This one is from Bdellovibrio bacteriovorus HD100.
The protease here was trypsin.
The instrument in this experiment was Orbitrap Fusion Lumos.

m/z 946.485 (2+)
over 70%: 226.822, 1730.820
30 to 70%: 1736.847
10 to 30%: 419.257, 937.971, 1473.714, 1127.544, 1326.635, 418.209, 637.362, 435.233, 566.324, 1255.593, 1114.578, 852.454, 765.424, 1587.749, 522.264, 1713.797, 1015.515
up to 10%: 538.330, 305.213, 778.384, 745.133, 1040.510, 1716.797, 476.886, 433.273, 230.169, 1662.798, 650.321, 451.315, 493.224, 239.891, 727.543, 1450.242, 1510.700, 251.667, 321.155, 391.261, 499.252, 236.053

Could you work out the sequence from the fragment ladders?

At charge 2+, a precursor m/z of 946.485 gives a neutral mass of 1890.955 Da.

The y series is read from the C-terminus and starts from water plus a proton (19.018):
y 435.233: +416.215 = a gap (residues unknown)
y 522.264: +87.031 = S
y 650.321: +128.057 = Q
y 778.384: +128.063 = Q
y 1040.510: +262.126 = a gap that may be V + Y (this step gives no order)
y 1127.544: +87.034 = S
y 1255.593: +128.049 = Q
y 1326.635: +71.042 = A
y 1473.714: +147.079 = F
From the final y ion to the full peptide (MH+): 418.25 = N with the terminal +304.21

The b ladder begins at 1.007 (a proton) and is read from the N-terminus:
b1 419.257: +418.250 = N with the terminal +304.21
b2 566.324: +147.067 = F
b3 637.362: +71.038 = A
b4 765.424: +128.062 = Q
b5 852.454: +87.030 = S
b6 1015.515: +163.061 = Y
b7 1114.578: +99.063 = V

What the steps support is [TMTpro]-NFAQSYVQQS[416.215]; they leave the rest open.

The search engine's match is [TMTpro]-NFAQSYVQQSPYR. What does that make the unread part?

PYR weighs 416.217, for the gap of 416.215.
Peptide mass: 1890.955 Da (calculated).

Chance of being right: 0.99
Fragment annotation: 305.213 (cleaved tag) | 321.155 (y2-NH3) | 391.261 (a1) | 418.209 (y3-NH3) | 419.257 (b1) | 435.233 (y3) | 522.264 (y4) | 538.330 (a2) | 566.324 (b2) | 637.362 (b3) | 650.321 (y5) | 765.424 (b4) | 778.384 (y6) | 852.454 (b5) | 937.971 (precursor-NH3(2+)) | 1015.515 (b6) | 1040.510 (y8) | 1114.578 (b7) | 1127.544 (y9) | 1255.593 (y10) | 1326.635 (y11) | 1473.714 (y12)